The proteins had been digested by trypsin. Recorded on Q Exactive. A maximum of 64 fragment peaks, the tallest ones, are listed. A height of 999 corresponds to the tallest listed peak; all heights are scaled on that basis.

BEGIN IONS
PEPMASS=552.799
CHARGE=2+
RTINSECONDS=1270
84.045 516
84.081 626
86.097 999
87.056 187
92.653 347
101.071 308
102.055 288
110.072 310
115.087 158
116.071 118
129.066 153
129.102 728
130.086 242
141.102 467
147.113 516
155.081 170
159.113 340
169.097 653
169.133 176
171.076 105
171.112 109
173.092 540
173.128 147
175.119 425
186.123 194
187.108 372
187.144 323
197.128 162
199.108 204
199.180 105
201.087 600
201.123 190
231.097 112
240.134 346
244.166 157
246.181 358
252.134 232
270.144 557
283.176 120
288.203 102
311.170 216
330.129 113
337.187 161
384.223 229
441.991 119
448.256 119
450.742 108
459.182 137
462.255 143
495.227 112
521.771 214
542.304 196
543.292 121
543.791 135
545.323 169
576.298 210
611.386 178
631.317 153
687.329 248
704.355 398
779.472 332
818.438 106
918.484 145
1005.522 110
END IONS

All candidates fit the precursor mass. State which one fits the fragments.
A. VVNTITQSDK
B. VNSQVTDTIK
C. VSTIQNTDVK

Candidate C, VSTIQNTDVK.

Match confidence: 0.99
Identified fragments: immonium L/I 86.10 | y1-H2O 129.10 | b2-H2O 169.10 | immonium K-NH3 84.08 | b3-H2O 270.14 | immonium Q-NH3 84.05 | y1 147.11 | y6 704.36 | b2 187.11 | y2 246.18 | a2 159.11 | immonium Q 101.07 | y6-NH3 687.33 | y1-NH3 130.09 | y5 576.30 | immonium N 87.06 | y8 918.48 | y4 462.26 | int QNTD 459.18 | prec-H2O 2+ 543.79 | y9 1005.52 | y8-H2O 2+ 450.74